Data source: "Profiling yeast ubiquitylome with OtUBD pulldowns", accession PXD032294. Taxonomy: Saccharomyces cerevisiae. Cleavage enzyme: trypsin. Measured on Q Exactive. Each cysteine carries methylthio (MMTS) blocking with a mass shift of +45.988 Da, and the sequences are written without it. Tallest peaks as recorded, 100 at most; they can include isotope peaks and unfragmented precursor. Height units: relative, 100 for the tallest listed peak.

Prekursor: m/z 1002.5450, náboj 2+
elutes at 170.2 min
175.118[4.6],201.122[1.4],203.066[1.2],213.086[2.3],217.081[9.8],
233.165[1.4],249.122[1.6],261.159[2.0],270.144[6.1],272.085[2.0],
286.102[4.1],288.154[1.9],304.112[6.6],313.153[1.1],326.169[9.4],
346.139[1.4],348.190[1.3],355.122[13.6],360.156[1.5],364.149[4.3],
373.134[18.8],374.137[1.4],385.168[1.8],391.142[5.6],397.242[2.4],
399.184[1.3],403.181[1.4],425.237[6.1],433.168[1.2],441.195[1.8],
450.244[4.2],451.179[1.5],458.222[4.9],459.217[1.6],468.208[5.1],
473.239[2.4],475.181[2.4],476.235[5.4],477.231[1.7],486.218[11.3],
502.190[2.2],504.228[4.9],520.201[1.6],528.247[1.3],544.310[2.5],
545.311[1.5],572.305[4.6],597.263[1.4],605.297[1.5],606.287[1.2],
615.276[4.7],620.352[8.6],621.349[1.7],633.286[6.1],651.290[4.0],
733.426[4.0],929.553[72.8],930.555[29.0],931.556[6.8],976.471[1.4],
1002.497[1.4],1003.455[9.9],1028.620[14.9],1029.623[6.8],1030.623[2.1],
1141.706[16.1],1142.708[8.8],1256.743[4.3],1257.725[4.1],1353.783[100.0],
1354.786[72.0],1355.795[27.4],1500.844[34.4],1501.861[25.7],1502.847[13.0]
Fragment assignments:
175.118 y1
450.244 y3
620.352 y5
733.426 y6
929.553 y8
1028.620 y9
1141.706 y10
1256.743 y11
1353.783 y12
1500.844 y13
217.081 b2
304.112 b3
391.142 b4
504.228 b5
651.290 b6
286.102 b3-H2O
373.134 b4-H2O
486.218 b5-H2O
633.286 b6-H2O
476.235 a5
201.122 internal-SI
203.066 internal-DS
213.086 internal-PD
233.165 internal-IF-CO
261.159 internal-IF
270.144 internal-SSI-H2O
288.154 internal-SSI
326.169 internal-PDL
348.190 internal-SIF
360.156 internal-FPD
403.181 internal-DSSI
425.237 internal-PDLV
473.239 internal-IFPD
374.137 b4-H2O 13C
930.555 y8 13C
931.556 y8 13C2
1029.623 y9 13C
1030.623 y9 13C2
1142.708 y10 13C
1354.786 y12 13C
1355.795 y12 13C2
Shortlist:
- TDSSIFPDLVPVLGIFQR [very strong]
Modified residues: none; Monoisotopic mass: 2003.0728 Da; Mass error: +1.3 ppm; Explained intensity: 80%; Backbone bonds with an ion: 13 of 17; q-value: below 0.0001; Protein's organism: Saccharomyces cerevisiae; Neutral mass: 2003.075 Da; Stretches of unproven order: T1-D2, P11-V12, G14-I15, F16-Q17